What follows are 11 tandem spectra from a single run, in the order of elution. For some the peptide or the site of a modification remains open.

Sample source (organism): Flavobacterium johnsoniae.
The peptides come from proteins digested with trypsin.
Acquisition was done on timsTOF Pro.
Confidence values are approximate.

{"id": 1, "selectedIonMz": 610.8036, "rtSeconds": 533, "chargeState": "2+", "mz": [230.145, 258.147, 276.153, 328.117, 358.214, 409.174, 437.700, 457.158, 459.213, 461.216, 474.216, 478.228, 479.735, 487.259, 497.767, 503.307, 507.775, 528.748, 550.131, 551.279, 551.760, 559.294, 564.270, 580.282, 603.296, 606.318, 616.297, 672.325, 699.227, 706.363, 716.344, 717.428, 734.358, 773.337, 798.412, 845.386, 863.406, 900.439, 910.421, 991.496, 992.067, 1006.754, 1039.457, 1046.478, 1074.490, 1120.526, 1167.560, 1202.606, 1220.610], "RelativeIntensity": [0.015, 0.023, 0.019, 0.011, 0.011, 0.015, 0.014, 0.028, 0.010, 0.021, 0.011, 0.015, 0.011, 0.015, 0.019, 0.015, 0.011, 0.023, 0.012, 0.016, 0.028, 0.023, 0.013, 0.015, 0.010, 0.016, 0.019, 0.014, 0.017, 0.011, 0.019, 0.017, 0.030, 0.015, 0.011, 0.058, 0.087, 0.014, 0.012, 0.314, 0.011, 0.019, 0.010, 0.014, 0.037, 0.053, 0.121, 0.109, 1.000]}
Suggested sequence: TQKEESELEK (99%)
Ions assigned:
y2-H2O+ 258.147
y2+ 276.153
b3+ 358.214
internal ESEL 459.213
b4+ 487.259
b9-H2O++ 528.748
y9-H2O++ 551.279
y9-NH3++ 551.760
b5+ 616.297
y6-H2O+ 716.344
y6+ 734.358
y7-H2O+ 845.386
y7+ 863.406
y8+ 991.496
b9+ 1074.490
precursor+ 1220.610

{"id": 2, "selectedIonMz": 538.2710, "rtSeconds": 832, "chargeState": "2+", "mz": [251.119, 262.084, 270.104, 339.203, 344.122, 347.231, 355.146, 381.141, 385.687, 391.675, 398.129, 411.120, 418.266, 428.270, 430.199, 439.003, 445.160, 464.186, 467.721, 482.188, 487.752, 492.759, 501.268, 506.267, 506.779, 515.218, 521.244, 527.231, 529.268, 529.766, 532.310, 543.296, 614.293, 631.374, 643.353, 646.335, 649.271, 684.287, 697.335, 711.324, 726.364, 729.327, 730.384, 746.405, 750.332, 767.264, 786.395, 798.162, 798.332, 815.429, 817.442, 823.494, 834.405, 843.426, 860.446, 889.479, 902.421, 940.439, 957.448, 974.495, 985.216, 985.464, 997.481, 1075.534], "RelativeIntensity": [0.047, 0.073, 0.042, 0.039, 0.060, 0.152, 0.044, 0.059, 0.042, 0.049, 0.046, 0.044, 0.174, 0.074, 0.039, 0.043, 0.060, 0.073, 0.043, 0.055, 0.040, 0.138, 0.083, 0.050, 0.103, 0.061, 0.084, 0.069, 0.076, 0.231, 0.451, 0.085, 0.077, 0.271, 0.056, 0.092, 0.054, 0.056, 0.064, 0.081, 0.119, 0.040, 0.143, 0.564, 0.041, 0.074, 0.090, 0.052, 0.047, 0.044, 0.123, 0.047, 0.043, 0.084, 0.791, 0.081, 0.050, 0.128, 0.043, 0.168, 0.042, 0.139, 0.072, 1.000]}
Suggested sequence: TNNDVNASLK (99%)
Ions assigned:
internal NND 344.122
y3+ 347.231
y4+ 418.266
b4+ 445.160
y9++ 487.752
precursor-H2O++ 529.268
precursor-NH3++ 529.766
y5+ 532.310
y6+ 631.374
b7+ 729.327
y7+ 746.405
b8-H2O+ 798.332
y8-NH3+ 843.426
y8+ 860.446
y9-NH3+ 957.448
y9+ 974.495
precursor+ 1075.534

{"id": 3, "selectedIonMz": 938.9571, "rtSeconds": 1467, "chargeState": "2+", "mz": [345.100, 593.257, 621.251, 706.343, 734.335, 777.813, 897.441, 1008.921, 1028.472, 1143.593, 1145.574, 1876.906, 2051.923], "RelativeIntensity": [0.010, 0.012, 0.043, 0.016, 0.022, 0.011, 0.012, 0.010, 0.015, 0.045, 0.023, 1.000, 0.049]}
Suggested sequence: NDDIYIPAHKDGYEVK (60%)
Ions assigned:
b3+ 345.100
a5+ 593.257
b5+ 621.251
a6+ 706.343
b6+ 734.335
y10+ 1143.593
precursor+ 1876.906

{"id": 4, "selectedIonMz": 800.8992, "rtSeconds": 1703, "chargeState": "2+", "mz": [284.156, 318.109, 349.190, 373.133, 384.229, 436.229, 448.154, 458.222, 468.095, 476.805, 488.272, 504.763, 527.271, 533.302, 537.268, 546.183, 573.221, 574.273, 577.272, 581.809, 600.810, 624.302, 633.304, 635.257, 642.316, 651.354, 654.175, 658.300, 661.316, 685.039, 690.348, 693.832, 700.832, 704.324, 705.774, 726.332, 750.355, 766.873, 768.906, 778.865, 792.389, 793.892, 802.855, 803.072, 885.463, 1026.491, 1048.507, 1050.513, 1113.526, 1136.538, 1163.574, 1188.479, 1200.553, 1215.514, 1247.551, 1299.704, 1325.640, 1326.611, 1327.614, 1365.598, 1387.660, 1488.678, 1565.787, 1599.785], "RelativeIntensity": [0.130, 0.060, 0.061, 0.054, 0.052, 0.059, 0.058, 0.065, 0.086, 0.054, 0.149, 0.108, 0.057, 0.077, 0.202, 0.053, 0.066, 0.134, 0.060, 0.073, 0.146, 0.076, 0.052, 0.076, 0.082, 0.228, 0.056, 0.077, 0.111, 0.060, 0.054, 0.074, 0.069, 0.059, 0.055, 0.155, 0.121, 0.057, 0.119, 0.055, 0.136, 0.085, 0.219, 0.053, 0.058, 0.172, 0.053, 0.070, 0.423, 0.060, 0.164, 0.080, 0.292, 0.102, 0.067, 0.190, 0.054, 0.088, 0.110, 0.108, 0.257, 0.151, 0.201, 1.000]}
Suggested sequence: ITSVSSTM(ox)QITSAMK (99%)
Ions assigned:
b3-H2O+ 284.156
y3+ 349.190
b5+ 488.272
y5+ 537.268
y13++ 693.832
precursor-NH3++ 792.389
y9+ 1026.491
y10+ 1113.526
y11+ 1200.553

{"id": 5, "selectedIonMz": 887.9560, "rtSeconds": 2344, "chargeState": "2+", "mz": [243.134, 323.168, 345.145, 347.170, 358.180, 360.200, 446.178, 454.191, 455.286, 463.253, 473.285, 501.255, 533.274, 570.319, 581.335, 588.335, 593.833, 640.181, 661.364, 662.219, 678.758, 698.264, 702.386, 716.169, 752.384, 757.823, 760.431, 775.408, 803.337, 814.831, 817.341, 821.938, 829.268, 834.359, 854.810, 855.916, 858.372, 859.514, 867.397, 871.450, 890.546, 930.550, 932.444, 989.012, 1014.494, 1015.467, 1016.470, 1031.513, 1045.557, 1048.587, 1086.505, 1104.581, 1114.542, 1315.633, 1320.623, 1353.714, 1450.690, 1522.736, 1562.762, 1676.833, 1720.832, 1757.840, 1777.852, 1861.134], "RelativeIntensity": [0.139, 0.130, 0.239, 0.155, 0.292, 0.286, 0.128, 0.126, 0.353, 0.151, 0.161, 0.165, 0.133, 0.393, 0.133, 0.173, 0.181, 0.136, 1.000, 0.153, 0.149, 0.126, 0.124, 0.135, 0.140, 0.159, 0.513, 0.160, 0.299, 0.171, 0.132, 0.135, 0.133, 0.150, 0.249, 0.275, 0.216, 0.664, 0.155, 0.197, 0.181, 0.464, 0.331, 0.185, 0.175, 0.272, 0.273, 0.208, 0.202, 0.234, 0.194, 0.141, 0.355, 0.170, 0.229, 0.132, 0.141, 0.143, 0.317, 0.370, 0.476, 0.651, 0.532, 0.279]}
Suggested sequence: VLLEDC(cam)DAVVSTIGQR (99%)
Ions assigned:
y3+ 360.200
b4+ 455.286
y4+ 473.285
b5+ 570.319
y6+ 661.364
y7+ 760.431
y8+ 859.514
y9+ 930.550
b9+ 1015.467
b9+ M+1 1016.470
y10+ 1045.557
b10+ 1114.542
y12+ 1320.623
y14+ 1562.762

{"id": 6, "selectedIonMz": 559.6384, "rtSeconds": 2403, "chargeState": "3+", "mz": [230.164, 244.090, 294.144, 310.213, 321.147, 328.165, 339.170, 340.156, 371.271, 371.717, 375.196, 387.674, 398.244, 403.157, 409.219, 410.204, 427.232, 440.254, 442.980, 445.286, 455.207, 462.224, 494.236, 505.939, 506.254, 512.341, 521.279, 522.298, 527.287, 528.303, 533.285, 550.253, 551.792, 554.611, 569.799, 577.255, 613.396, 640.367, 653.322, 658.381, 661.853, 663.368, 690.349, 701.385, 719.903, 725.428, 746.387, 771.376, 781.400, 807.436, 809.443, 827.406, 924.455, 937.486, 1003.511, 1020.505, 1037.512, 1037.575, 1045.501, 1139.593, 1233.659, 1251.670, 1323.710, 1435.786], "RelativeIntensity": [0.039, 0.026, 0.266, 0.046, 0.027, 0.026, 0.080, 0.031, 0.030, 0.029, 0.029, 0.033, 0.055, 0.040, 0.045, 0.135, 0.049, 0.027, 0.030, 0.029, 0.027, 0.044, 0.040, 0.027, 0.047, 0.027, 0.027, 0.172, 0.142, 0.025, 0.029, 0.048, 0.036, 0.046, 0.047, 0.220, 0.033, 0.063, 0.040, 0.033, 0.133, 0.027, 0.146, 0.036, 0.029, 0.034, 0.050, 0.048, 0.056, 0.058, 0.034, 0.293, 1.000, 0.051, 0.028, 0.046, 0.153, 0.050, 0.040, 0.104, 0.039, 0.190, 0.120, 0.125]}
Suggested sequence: RIQEITEGDILSFR (90%)
Ions assigned:
b3+ 398.244
y3+ 409.219
y4+ 522.298
b4+ 527.287
b5+ 640.367
y7+ 807.436
y9-NH3+ 1020.505
y9+ 1037.512
b11-NH3+ 1251.670

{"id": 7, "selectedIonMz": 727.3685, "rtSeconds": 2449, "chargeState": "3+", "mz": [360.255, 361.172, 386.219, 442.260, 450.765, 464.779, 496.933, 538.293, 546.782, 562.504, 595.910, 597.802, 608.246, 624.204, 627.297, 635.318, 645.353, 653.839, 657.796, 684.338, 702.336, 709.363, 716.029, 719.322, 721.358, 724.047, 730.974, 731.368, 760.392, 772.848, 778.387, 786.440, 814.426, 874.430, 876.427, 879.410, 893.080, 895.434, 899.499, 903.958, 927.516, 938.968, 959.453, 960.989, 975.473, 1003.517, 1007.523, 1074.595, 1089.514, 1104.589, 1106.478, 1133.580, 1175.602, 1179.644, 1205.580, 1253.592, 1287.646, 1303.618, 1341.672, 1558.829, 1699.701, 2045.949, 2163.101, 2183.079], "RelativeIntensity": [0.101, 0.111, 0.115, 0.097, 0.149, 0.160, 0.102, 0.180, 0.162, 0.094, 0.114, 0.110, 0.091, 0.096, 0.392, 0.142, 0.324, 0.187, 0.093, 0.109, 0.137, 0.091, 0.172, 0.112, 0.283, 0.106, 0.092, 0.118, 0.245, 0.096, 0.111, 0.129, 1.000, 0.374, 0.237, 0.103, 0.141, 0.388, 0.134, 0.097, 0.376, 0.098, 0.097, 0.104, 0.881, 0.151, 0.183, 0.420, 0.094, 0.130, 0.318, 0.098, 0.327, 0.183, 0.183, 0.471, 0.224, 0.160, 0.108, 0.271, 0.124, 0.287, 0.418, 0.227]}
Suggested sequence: LDKASEGLIFMTNDGDIVNK (90%)
Ions assigned:
y11++ 627.297
y6+ 645.353
b12++ 653.839
b13-NH3++ 702.336
precursor-H2O+++ 721.358
y13-H2O++ 731.368
y7+ 760.392
a8+ 786.440
b8+ 814.426
y8+ 874.430
b9+ 927.516
y9+ 975.473
b10+ 1074.595
y11+ 1253.592

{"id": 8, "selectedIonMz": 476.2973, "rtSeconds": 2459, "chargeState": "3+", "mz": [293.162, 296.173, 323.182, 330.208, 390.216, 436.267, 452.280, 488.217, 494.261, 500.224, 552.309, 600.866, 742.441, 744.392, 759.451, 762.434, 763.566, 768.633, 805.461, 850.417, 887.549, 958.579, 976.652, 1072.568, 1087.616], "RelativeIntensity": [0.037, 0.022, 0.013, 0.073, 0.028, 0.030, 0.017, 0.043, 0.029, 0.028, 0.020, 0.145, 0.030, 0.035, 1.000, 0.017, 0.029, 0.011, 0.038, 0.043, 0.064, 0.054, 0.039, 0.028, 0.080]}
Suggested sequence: ILIEAKPFALGVR (90%)
Ions assigned:
y11++ 600.866
y7+ 759.451
y8+ 887.549
y9+ 958.579
y10+ 1087.616

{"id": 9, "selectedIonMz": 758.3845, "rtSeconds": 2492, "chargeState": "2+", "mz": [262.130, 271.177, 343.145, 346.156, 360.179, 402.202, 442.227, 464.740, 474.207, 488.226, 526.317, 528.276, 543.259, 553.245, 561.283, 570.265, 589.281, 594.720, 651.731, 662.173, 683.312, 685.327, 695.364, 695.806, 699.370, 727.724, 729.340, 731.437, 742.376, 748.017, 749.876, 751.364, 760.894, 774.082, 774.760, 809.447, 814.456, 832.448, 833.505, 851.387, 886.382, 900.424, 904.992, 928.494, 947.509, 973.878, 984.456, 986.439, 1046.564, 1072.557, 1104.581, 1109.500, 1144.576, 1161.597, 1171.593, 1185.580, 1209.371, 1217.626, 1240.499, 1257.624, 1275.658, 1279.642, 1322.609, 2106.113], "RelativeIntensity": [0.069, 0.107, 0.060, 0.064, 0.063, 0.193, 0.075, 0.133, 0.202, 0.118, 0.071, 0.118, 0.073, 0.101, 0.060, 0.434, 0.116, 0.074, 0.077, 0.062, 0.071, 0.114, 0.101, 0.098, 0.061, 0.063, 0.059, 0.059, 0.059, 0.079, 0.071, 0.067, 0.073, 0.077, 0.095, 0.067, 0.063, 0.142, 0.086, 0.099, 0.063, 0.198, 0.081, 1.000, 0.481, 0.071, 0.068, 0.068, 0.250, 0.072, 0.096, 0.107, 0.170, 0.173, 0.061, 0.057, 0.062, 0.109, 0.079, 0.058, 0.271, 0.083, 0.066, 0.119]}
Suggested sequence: SNVTWPAWAEVQK (90%)
Ions assigned:
b4+ 402.202
y8++ 464.740
b5-H2O+ 570.265
b6+ 685.327
y6-H2O+ 742.376
precursor-NH3++ 749.876
y8+ 928.494

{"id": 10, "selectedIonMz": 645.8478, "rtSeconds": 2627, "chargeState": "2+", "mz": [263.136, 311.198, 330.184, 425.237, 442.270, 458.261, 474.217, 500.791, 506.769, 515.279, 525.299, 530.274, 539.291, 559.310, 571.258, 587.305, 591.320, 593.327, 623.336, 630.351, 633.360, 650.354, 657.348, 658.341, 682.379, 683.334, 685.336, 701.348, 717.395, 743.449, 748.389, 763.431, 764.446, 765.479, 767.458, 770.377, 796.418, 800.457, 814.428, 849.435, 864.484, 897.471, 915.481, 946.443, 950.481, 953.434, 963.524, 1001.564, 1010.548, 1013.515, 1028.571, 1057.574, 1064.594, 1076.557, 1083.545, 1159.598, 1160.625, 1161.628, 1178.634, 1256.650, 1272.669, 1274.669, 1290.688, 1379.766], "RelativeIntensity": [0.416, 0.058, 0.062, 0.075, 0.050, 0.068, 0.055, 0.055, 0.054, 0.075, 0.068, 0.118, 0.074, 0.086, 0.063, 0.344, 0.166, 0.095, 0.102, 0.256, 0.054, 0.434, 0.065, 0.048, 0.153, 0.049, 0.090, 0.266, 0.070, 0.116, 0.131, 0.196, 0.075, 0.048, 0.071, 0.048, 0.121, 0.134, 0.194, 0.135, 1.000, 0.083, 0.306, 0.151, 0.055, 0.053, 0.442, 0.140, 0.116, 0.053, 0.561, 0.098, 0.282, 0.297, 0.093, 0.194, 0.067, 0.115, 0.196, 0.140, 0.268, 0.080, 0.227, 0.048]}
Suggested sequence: LTLNTDEKLPF (99%)
Ions assigned:
y2+ 263.136
b4-NH3+ 425.237
b4+ 442.270
internal TDEK 474.217
b5-H2O+ 525.299
y9-NH3++ 530.274
y5+ 633.360
b6+ 658.341
y6+ 748.389
y7+ 849.435
b8-H2O+ 897.471
b8+ 915.481
y8-NH3+ 946.443
b9-H2O+ 1010.548
b9+ 1028.571
y9+ 1076.557
y10-H2O+ 1159.598
precursor+ 1290.688
Another precursor seems to contribute: INTVTLGFDLAK, charge 2, m/z 646.37; its peaks: y5+ 593.327, y6+ 650.354, y7+ 763.431, y8+ 864.484, y10+ 1064.594

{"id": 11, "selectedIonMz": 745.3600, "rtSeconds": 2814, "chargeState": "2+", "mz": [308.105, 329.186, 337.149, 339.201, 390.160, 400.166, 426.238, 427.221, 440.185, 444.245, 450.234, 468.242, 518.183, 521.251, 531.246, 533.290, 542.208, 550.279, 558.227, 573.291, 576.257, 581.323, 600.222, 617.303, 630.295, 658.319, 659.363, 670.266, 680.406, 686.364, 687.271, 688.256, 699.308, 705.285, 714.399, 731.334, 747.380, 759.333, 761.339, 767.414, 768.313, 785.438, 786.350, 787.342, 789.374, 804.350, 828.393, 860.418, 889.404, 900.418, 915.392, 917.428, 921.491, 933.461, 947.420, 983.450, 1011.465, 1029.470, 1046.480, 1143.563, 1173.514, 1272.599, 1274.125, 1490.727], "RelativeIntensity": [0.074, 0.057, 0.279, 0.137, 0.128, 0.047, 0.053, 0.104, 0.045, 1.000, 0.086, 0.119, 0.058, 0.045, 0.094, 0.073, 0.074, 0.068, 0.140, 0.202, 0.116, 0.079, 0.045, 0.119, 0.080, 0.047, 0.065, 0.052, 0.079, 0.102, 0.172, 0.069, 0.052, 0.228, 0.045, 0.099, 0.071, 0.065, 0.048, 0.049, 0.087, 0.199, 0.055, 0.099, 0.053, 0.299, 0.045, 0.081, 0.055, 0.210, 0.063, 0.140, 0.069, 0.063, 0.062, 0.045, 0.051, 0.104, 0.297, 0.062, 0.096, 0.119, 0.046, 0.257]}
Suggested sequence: SSNTWEVLEPQLS (90%)
Ions assigned:
y3-H2O+ 329.186
internal PQL 339.201
b4+ 390.160
y4-H2O+ 426.238
y4-NH3+ 427.221
y4+ 444.245
internal LEPQ 468.242
b5-H2O+ 558.227
y5+ 573.291
y6+ 686.364
b6-H2O+ 687.271
b6-NH3+ 688.256
b6+ 705.285
y7+ 785.438
b7-H2O+ 786.350
b7+ 804.350
b8-NH3+ 900.418
b8+ 917.428
b9-NH3+ 1029.470
b9+ 1046.480